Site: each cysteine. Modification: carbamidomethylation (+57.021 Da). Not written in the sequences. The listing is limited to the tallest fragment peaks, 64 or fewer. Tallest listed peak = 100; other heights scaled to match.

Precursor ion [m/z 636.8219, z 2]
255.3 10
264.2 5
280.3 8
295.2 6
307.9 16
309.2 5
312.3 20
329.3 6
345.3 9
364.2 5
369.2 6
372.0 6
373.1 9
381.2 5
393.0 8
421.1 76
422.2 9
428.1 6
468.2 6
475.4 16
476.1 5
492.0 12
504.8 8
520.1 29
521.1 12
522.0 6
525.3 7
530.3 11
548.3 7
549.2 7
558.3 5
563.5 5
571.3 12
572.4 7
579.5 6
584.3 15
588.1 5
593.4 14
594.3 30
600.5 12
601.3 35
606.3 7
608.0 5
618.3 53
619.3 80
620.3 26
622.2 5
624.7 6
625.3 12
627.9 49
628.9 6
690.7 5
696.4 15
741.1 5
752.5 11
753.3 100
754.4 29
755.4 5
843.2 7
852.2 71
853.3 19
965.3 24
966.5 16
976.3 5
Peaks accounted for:
mz,ion
625.3,y6
696.4,y7 +A
753.3,y8 +G
852.2,y9 +V
965.3,y10 +I
307.9,b2 +CF
421.1,b3 +I
520.1,b4 +V
976.3,b9
393.0,a3
492.0,a4 or y5-H2O
627.9,precursor-H2O^2
422.2,b3 M+1
521.1,b4 M+1
754.4,y8 M+1
853.3,y9 M+1
966.5,y10 M+1
What it could be:
1) CFIVGADNVGSK(+6), probability 0.99
Elemental formula: C48[13C]6H87N15O18S; Precursor error: +1.3 ppm; Matched intensity: 48%; Protein match: Large ribosomal subunit protein uL10 (Rplp0, P14869); Location: 27-38; Species: Mus musculus

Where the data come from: Sample organism: Mus musculus. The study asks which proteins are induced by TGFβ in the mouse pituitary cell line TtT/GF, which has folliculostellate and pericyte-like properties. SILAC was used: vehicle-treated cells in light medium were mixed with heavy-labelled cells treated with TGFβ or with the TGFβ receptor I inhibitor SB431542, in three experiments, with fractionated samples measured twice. Sample details: strain: TtT/GF; material: cultured cells; silac mix: vehicle (light) and TGFβ (heavy); fraction: fraction 10. The proteins were cleaved with trypsin. Mass spectrometer used: LTQ Orbitrap. Expect fragment mass errors of up to 0.5 m/z.